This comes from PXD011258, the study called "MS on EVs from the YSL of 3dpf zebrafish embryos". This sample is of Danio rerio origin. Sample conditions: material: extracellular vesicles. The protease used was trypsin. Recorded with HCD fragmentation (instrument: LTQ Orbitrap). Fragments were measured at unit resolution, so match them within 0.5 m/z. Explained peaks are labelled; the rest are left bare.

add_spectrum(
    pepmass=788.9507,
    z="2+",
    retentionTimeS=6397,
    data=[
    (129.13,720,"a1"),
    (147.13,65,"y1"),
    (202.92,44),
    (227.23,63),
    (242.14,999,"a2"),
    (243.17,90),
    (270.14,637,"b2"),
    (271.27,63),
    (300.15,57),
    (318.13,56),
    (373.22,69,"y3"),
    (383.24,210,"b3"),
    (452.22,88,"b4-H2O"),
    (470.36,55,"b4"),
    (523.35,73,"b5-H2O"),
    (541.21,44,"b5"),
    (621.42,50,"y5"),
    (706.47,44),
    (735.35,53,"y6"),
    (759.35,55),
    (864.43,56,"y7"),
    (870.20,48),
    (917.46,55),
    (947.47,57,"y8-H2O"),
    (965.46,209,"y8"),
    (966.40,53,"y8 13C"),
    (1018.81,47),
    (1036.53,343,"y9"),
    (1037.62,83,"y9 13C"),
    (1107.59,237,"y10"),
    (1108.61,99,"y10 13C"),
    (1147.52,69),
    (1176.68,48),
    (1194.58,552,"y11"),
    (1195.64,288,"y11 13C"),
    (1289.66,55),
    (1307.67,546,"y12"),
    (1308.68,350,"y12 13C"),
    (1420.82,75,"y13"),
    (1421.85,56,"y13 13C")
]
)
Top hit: [Carbamidomethyl]-VLLSAATENTFLLK
Match confidence: fairly confident, 85%
Other possibilities: nothing close
Modified residues: carbamidomethylation on the N-terminus; Molecular formula: C72H121N17O22; Monoisotopic mass: 1575.8872 Da; Precursor mass error: -0.2 ppm; Share of listed intensity explained: 88%; Bond coverage: 11 of 13; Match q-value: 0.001; Taxon: Danio rerio; Observed mass: 1575.887 Da